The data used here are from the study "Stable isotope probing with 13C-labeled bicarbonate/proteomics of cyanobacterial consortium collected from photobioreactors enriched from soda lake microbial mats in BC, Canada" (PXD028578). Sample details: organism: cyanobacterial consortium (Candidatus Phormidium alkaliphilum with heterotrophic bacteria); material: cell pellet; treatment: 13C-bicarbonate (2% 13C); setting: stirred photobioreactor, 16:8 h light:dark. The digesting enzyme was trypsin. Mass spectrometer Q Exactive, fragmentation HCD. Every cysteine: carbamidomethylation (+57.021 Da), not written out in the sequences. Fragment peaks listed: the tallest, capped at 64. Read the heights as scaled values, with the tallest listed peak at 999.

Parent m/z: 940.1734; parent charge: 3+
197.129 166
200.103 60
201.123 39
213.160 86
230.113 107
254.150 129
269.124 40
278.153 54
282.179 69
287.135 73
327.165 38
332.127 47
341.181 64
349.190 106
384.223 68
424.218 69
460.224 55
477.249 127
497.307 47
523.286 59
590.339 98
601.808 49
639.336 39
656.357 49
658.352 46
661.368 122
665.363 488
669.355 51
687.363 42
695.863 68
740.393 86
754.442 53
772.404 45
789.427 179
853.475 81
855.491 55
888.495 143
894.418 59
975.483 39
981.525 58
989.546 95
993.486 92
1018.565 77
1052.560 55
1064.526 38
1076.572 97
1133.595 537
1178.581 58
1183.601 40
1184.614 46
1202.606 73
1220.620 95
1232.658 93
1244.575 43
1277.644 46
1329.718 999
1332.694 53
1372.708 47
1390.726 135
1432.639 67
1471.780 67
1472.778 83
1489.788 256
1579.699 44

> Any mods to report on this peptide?
Yes. Modification(s): deamidation on N10.

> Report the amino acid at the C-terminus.
The residue is lysine (K).

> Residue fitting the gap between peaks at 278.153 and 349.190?
Gap: 71.037 | Match: alanine (A) | Residue mass: 71.037

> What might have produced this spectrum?
VLNGLKETYN(+0.98)SLGVPVGSTVQAIQAMK
Match probability: 95%

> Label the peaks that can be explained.
197.129 internal-VP; 200.103 internal-QA; 201.123 internal-SL; 213.160 b2; 254.150 internal-GVP; 278.153 y2; 341.181 internal-PVGS; 349.190 y3; 384.223 b4; 460.224 y4-NH3; 477.249 y4; 497.307 b5; 590.339 y5; 601.808 b11-H2O++; 656.357 y13-H2O++; 658.352 b12-H2O++; 661.368 y6; 665.363 y13++; 695.863 b13++; 754.442 b7; 772.404 y7-NH3; 789.427 y7; 855.491 b8; 888.495 y8; 989.546 y9; 1018.565 b9; 1076.572 y10; 1133.595 b10; 1202.606 b11-H2O; 1220.620 b11; 1232.658 y12; 1329.718 y13; 1372.708 b13-H2O; 1390.726 b13; 1471.780 b14-H2O; 1472.778 b14-NH3; 1489.788 b14

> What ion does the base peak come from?
That's y13 at m/z 1329.718, in other words the last 13 residues (PVGSTVQAIQAMK), charge 1+.